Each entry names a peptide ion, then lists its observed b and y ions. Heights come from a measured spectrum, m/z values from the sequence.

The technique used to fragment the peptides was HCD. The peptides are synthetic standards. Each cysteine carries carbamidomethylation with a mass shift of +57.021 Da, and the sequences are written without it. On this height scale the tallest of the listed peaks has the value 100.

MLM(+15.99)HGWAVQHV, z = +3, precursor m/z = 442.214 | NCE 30
m_z 118.086, int 55, ann y1;
m_z 255.145, int 100, ann y2;
m_z 383.204, int 24, ann y3;
m_z 467.238, int 22, ann y8²⁺;
m_z 482.272, int 32, ann y4;
m_z 540.756, int 23, ann y9²⁺;
m_z 553.309, int 39, ann y5;
m_z 796.410, int 27, ann y7;
m_z 933.469, int 14, ann y8

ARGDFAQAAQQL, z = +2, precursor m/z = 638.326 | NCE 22
m_z 132.102, int 2, ann y1;
m_z 228.146, int 2, ann b2;
m_z 260.160, int 49, ann y2;
m_z 373.683, int 5, ann b7²⁺;
m_z 388.219, int 20, ann y3;
m_z 400.194, int 5, ann b4;
m_z 409.201, int 22, ann b8²⁺;
m_z 444.720, int 32, ann b9²⁺;
m_z 459.256, int 12, ann y4;
m_z 508.749, int 35, ann b10²⁺;
m_z 530.293, int 14, ann y5;
m_z 547.262, int 8, ann b5;
m_z 572.778, int 100, ann b11²⁺;
m_z 618.299, int 19, ann b6;
m_z 658.352, int 6, ann y6;
m_z 729.389, int 4, ann y7;
m_z 746.358, int 49, ann b7;
m_z 817.395, int 48, ann b8;
m_z 876.457, int 1, ann y8;
m_z 888.432, int 76, ann b9;
m_z 1016.491, int 81, ann b10;
m_z 1048.506, int 1, ann y10;
m_z 1144.549, int 3, ann b11

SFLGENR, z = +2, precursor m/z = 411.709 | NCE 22
m_z 175.119, int 1, ann y1;
m_z 235.108, int 49, ann b2;
m_z 289.162, int 5, ann y2;
m_z 294.659, int 14, ann y5²⁺;
m_z 348.192, int 6, ann b3;
m_z 368.193, int 4, ann y6²⁺;
m_z 405.213, int 1, ann b4;
m_z 418.204, int 4, ann y3;
m_z 475.226, int 64, ann y4;
m_z 588.310, int 100, ann y5;
m_z 735.378, int 1, ann y6

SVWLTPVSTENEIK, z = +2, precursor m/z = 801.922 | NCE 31
m_z 147.113, int 4, ann y1;
m_z 187.108, int 8, ann b2;
m_z 260.197, int 4, ann y2;
m_z 373.187, int 37, ann b3;
m_z 389.239, int 2, ann y3;
m_z 486.271, int 13, ann b4;
m_z 503.282, int 8, ann y4;
m_z 508.767, int 5, ann y9²⁺;
m_z 559.290, int 4, ann y10²⁺;
m_z 587.319, int 7, ann b5;
m_z 632.325, int 2, ann y5;
m_z 733.373, int 5, ann y6;
m_z 820.405, int 16, ann y7;
m_z 919.473, int 5, ann y8;
m_z 1016.526, int 100, ann y9;
m_z 1100.562, int 2, ann b10;
m_z 1117.573, int 39, ann y10;
m_z 1230.658, int 14, ann y11;
m_z 1416.737, int 4, ann y12

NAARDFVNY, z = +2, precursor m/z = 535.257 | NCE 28
m_z 182.081, int 35, ann y1;
m_z 186.087, int 12, ann b2;
m_z 257.124, int 1, ann b3;
m_z 264.630, int 1, ann b5²⁺;
m_z 296.124, int 37, ann y2;
m_z 338.164, int 3, ann b6²⁺;
m_z 387.698, int 3, ann b7²⁺;
m_z 395.193, int 2, ann y3;
m_z 413.226, int 3, ann b4;
m_z 444.720, int 4, ann b8²⁺;
m_z 528.253, int 4, ann b5;
m_z 675.321, int 31, ann b6;
m_z 774.389, int 100, ann b7;
m_z 813.389, int 5, ann y6;
m_z 884.426, int 23, ann y7;
m_z 888.432, int 51, ann b8;
m_z 955.463, int 3, ann y8

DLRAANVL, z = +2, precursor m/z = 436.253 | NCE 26
m_z 132.102, int 37, ann y1;
m_z 229.118, int 2, ann b2;
m_z 231.170, int 8, ann y2;
m_z 264.150, int 1, ann b5²⁺;
m_z 321.172, int 8, ann b6²⁺;
m_z 345.213, int 1, ann y3;
m_z 370.706, int 5, ann b7²⁺;
m_z 385.219, int 3, ann b3;
m_z 456.257, int 1, ann b4;
m_z 527.294, int 9, ann b5;
m_z 641.337, int 100, ann b6;
m_z 643.389, int 2, ann y6;
m_z 740.405, int 51, ann b7

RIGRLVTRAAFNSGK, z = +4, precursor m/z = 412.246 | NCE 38
m_z 147.113, int 100, ann y1;
m_z 204.134, int 30, ann y2;
m_z 242.161, int 26, ann b4²⁺;
m_z 276.642, int 11, ann y5²⁺;
m_z 291.166, int 18, ann y3;
m_z 298.703, int 3, ann b5²⁺;
m_z 312.161, int 2, ann y6²⁺;
m_z 318.210, int 19, ann b8³⁺;
m_z 327.214, int 10, ann b3;
m_z 341.889, int 7, ann b9³⁺;
m_z 348.237, int 10, ann b6²⁺;
m_z 365.568, int 32, ann b10³⁺;
m_z 398.761, int 7, ann b7²⁺;
m_z 405.209, int 7, ann y4;
m_z 414.591, int 34, ann b11³⁺;
m_z 452.605, int 75, ann b12³⁺;
m_z 481.616, int 19, ann b13³⁺;
m_z 500.623, int 14, ann b14³⁺;
m_z 512.330, int 5, ann b9²⁺;
m_z 547.849, int 7, ann b10²⁺;
m_z 552.278, int 4, ann y5;
m_z 621.383, int 16, ann b11²⁺;
m_z 678.405, int 16, ann b12²⁺

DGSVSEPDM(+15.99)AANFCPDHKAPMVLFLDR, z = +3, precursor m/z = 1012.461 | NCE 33
m_z 173.056, int 15, ann b2;
m_z 175.119, int 92, ann y1;
m_z 260.088, int 48, ann b3;
m_z 550.298, int 20, ann y4;
m_z 663.382, int 16, ann y5;
m_z 663.871, int 21, ann y11²⁺;
m_z 849.926, int 12, ann y14²⁺;
m_z 923.461, int 10, ann y15²⁺;
m_z 980.482, int 30, ann y16²⁺;
m_z 990.544, int 100, ann y8;
m_z 1016.001, int 16, ann y17²⁺;
m_z 1051.519, int 10, ann y18²⁺;
m_z 1061.581, int 81, ann y9;
m_z 1182.550, int 7, ann y20²⁺;
m_z 1189.676, int 31, ann y10;
m_z 1231.077, int 16, ann y21²⁺;
m_z 1326.735, int 53, ann y11;
m_z 1538.815, int 45, ann y13;
m_z 1698.845, int 9, ann y14

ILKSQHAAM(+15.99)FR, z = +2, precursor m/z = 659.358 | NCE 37
m_z 175.119, int 47, ann y1;
m_z 227.175, int 29, ann b2;
m_z 322.187, int 32, ann y2;
m_z 355.270, int 6, ann b3;
m_z 374.682, int 31, ann y6²⁺;
m_z 442.302, int 28, ann b4;
m_z 469.223, int 11, ann y3;
m_z 482.227, int 42, ann y8²⁺;
m_z 540.260, int 40, ann y4;
m_z 546.274, int 96, ann y9²⁺;
m_z 570.361, int 6, ann b5;
m_z 602.816, int 43, ann y10²⁺;
m_z 611.297, int 83, ann y5;
m_z 707.420, int 9, ann b6;
m_z 748.356, int 95, ann y6;
m_z 778.457, int 8, ann b7;
m_z 876.414, int 29, ann y7;
m_z 963.447, int 100, ann y8;
m_z 1091.542, int 36, ann y9

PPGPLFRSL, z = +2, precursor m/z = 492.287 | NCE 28
m_z 132.102, int 1, ann y1;
m_z 195.113, int 4, ann b2;
m_z 219.134, int 1, ann y2;
m_z 252.134, int 3, ann b3;
m_z 366.724, int 18, ann y6²⁺;
m_z 375.235, int 2, ann y3;
m_z 383.224, int 3, ann b7²⁺;
m_z 395.235, int 5, ann y7²⁺;
m_z 426.740, int 1, ann b8²⁺;
m_z 443.761, int 100, ann y8²⁺;
m_z 462.271, int 1, ann b5;
m_z 522.303, int 8, ann y4;
m_z 609.340, int 1, ann b6;
m_z 635.388, int 5, ann y5;
m_z 732.440, int 14, ann y6;
m_z 789.462, int 33, ann y7;
m_z 886.515, int 48, ann y8